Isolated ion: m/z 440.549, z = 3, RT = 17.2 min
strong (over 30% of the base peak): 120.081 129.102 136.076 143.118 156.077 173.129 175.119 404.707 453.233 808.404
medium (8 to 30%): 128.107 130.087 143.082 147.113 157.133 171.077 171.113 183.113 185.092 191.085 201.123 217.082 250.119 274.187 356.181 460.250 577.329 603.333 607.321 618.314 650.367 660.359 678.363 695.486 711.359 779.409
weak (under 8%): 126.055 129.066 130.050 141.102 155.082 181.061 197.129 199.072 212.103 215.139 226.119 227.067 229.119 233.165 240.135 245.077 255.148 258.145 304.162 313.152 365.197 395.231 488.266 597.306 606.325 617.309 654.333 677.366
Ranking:
#1 GLEDPPGGHGEVR - 99%
Matched intensity: 36% | Cleavages seen: 9 of 12 | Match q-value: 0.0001 | Species: Mus musculus | Measured neutral mass: 1318.625 Da | Cleavage: one end was not made by the enzyme | Residues the ladder does not order: G1-L2, E3-D4, G10-E11
Peak identities: 143.118 = a2, 404.707 = y8++, 453.233 = y9++, 175.119 = y1, 808.404 = y8, 274.187 = y2, 171.113 = b2, 711.359 = y7, 356.181 = y7++, 460.250 = y4, 597.306 = y5, 212.103 = PGG internal, 654.333 = y6

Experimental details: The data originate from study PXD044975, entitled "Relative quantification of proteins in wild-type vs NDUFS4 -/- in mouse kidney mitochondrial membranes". Sample origin: Mus musculus. Protease: trypsin. MS2 spectra: HCD, acquired on Q Exactive HF.